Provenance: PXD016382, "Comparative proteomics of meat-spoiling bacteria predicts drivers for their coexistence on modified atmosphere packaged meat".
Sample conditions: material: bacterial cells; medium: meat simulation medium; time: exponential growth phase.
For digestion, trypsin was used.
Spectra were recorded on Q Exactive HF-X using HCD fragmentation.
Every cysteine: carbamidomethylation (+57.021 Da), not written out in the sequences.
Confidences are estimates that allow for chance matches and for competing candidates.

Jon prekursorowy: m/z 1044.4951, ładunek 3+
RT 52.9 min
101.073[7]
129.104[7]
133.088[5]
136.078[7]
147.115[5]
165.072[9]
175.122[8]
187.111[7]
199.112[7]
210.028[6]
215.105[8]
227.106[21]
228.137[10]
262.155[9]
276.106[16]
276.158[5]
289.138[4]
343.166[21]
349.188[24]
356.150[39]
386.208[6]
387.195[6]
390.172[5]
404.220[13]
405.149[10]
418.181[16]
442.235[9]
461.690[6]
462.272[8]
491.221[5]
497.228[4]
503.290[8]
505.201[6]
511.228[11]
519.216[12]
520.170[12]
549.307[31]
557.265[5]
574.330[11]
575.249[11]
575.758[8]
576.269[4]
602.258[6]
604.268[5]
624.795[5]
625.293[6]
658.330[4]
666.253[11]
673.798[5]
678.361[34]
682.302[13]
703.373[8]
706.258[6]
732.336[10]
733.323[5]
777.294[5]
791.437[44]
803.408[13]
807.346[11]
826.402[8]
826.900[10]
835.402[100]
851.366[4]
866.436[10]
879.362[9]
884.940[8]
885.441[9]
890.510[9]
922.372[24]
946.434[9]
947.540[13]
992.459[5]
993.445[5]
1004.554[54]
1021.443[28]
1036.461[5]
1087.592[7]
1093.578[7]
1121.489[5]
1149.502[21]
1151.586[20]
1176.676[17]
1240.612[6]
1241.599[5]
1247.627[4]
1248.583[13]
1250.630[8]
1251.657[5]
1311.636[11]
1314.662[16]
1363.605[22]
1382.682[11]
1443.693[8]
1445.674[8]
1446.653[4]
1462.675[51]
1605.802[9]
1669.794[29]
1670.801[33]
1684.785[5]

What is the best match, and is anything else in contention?
KCEPYEDVQVDVPEEYM(+15.99)GGVIESLSSR (99%)

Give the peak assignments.
175.122 is y1, 262.155 is y2, 349.188 is y3, 462.272 is y4, 549.307 is y5, 678.361 is y6, 791.437 is y7, 890.510 is y8, 947.540 is y9, 1004.554 is y10, 1151.586 is y11, 1314.662 is y12, 1443.693 is y13, 1669.794 is y15, 835.402 is y15^2+, 884.940 is y16^2+, 289.138 is b2, 418.181 is b3, 807.346 is b6, 922.372 is b7, 461.690 is b7^2+, 1021.443 is b8, 511.228 is b8^2+, 1149.502 is b9, 575.249 is b9^2+, 1248.583 is b10, 624.795 is b10^2+, 1363.605 is b11, 682.302 is b11^2+, 1462.675 is b12, 1121.489 is b19^2+, 1087.592 is y11-CH4SO, 1605.802 is y15-CH4SO, 803.408 is y15-CH4SO^2+, 826.402 is y15-H2O^2+, 826.900 is y15-NH3^2+, 497.228 is b4-H2O, 673.798 is b11-NH3^2+, 993.445 is a8, 187.111 is internal DV-CO, 199.112 is internal EP-CO, 215.105 is internal DV, 227.106 is internal EP, 228.137 is internal VQ, 343.166 is internal DVQ, 356.150 is internal PEE, 390.172 is internal EPY, 442.235 is internal DVQV, 505.201 is internal PYED, 519.216 is internal EPYE, 604.268 is internal PYEDV, 666.253 is internal PEEYM(+15.99), 732.336 is internal PYEDVQ, 101.073 is Q immonium, 136.078 is Y immonium, 625.293 is b10^2+ isotope, 885.441 is y16^2+ isotope, 1670.801 is y15 isotope

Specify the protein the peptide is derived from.
Large ribosomal subunit assembly factor BipA (typA, A0A1D2L7H3, Brochothrix thermosphacta), residues 400 to 426.